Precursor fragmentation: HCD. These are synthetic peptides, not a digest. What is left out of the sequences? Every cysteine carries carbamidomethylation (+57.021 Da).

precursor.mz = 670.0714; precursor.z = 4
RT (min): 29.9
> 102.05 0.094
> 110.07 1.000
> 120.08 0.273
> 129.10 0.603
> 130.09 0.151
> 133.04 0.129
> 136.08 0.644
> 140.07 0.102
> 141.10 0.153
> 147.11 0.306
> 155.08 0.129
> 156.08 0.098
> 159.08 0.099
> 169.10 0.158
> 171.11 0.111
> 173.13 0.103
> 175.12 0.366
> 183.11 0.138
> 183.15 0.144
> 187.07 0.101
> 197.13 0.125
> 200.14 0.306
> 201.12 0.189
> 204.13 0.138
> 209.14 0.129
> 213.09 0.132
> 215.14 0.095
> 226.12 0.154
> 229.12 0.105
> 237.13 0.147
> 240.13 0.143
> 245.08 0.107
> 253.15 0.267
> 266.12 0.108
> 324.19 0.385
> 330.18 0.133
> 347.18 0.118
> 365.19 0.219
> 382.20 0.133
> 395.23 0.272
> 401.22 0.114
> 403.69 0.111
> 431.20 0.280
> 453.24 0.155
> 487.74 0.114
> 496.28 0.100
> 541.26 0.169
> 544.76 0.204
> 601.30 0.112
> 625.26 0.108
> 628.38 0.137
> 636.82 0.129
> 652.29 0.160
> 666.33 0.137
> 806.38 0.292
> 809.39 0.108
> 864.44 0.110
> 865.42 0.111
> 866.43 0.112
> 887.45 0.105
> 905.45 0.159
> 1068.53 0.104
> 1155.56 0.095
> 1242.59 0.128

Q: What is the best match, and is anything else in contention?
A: NIHVATAHEDLAYSSYVHQYSSGK, probability 0.99

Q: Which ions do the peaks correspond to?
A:
mz,ion
102.05,imm E
110.07,imm H
129.10,y1-H2O
130.09,y1-NH3
136.08,imm Y
147.11,y1
171.11,int(VA)
200.14,a2
201.12,int(DL-CO)
204.13,y2
209.14,int(HV-CO)
229.12,int(DL)
237.13,int(HV)
245.08,int(ED)
347.18,b3-H2O
365.19,b3
403.69,y7++
453.24,y8++
541.26,y5
544.76,b10++
601.30,b11++
636.82,b12++
652.29,y6-NH3
806.38,y7
887.45,y8-H2O
905.45,y8
1068.53,y9
1155.56,y10
1242.59,y11